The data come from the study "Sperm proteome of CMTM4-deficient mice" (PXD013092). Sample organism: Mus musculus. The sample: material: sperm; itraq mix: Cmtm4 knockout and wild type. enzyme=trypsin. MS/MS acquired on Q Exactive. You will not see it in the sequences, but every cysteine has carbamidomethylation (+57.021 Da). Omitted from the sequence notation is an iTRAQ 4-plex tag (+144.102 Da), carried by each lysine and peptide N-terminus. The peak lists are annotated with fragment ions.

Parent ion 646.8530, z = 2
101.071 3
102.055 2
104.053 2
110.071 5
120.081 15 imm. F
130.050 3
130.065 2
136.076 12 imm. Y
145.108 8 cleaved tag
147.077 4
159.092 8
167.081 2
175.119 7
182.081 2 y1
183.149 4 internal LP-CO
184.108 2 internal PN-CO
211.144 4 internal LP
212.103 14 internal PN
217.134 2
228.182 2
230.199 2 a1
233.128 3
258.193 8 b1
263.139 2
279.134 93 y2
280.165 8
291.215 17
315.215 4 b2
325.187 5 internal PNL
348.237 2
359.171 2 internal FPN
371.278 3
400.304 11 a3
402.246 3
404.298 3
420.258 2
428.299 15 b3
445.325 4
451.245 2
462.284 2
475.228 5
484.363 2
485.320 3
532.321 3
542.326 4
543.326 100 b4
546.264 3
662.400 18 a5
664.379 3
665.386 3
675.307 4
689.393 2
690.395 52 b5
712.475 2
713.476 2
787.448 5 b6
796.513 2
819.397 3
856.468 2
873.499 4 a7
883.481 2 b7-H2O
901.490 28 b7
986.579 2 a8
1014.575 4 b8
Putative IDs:
1. LGLDFPNLPY, confident
Molecular formula: C60[13C]3H93N12[15N]O16
Cleavages seen: 9 of 9
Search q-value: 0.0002
Neutral mass: 1291.691 Da
Stretches of unproven order: none